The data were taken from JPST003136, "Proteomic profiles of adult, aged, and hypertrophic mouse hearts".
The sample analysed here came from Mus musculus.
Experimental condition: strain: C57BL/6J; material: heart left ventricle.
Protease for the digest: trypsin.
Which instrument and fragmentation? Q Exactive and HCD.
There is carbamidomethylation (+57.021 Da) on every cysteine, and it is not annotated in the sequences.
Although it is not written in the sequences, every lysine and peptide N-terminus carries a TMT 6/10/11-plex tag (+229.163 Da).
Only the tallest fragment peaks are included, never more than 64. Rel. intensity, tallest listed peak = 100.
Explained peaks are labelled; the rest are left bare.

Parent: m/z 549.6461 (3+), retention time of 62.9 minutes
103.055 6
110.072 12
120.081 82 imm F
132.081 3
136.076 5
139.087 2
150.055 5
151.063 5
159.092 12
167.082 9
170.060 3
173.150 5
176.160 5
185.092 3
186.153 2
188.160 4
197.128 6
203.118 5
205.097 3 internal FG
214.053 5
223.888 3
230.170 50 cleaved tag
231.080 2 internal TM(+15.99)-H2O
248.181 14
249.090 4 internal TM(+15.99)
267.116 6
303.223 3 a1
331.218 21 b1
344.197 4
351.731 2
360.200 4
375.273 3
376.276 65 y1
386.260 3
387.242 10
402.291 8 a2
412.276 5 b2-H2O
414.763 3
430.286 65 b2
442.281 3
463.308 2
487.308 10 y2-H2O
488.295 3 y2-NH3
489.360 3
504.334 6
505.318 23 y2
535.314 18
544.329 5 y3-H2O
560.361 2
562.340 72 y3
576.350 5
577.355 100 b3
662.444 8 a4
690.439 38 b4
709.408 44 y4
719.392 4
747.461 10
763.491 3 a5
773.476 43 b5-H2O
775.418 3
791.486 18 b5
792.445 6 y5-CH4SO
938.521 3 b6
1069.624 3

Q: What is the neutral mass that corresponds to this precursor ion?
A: 1645.916 Da, which is the difference m/z − 1.00728 multiplied by 3.

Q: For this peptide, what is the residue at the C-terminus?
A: K = lysine.

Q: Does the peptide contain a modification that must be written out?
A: Yes, it bears oxidation on M6.

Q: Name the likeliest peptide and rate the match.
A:
#1 TVFLTM(+15.99)FGEK [near certain]

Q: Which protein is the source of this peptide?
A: Myosin regulatory light chain 2, ventricular/cardiac muscle isoform (Myl2, P51667), residues 80 to 89 (other genes whose proteins hold it: 3).

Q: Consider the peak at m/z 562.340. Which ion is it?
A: The signal at m/z 562.340 is annotated y3: the last 3 residues (GEK), charge 1+.

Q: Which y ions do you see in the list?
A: y1, y2, y3 and y4.